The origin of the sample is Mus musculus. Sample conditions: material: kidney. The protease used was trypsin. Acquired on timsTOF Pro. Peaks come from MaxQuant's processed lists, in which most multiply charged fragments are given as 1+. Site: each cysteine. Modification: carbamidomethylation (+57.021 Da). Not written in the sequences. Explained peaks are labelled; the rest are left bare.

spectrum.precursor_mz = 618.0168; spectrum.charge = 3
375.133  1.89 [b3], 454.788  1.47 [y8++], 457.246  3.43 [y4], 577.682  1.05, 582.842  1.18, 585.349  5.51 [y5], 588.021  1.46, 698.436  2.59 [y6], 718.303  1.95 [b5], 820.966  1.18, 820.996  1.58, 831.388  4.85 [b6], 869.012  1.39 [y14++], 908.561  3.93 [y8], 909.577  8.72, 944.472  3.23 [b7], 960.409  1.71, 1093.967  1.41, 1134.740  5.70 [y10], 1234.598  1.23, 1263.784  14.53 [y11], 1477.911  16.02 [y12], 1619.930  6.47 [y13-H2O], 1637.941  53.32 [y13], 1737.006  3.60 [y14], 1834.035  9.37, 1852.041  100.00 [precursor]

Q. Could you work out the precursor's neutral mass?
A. Computed: 1851.029 Da. Method: (m/z − 1.00728) × 3.

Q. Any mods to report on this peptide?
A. Yes, as follows: hydroxyisobutyrylation on K4.

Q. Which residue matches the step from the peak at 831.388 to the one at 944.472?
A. The gap comes to 113.084. The residue that fits is leucine or isoleucine (L/I), residue mass 113.084.

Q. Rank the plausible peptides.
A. DVCK[hydroxyisobutyryl]ELLPLIKPQGR [probable]

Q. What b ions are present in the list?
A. b3, b5, b6 and b7.